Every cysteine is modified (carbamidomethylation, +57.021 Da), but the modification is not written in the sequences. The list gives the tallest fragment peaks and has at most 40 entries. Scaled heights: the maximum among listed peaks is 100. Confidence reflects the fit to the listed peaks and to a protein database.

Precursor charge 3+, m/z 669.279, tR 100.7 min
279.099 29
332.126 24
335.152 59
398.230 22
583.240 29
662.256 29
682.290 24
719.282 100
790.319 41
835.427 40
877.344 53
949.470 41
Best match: YDSFLQDLM[+15.9949]SAGPDDCR [fairly confident, 90%]
Elemental formula: C83H124N22O32S2 | Cleavages seen: 6 of 16 | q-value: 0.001 | Source protein: ADF-H domain-containing protein (RvY_01044, A0A1D1UQ94) | Position in protein: 49-65 | Species: Ramazzottius varieornatus | Measured neutral mass: 2004.815 Da | Order not shown by the fragments: Y1-D2, S3-M9, P13-D15, C16-R17
Identified fragments:
279.099 29 b2
332.126 24 none
335.152 59 y2
398.230 22 none
583.240 29 none
662.256 29 y5
682.290 24 none
719.282 100 y6
790.319 41 y7
835.427 40 none
877.344 53 y8
949.470 41 none

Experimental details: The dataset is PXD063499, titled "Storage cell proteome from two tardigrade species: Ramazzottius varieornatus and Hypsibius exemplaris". The study covers Ramazzottius varieornatus and Hypsibius exemplaris. Experimental condition: material: storage cells; treatment: starved 48 h. Enzymatic digestion was performed using trypsin. Measured on Orbitrap Exploris 480 (HCD).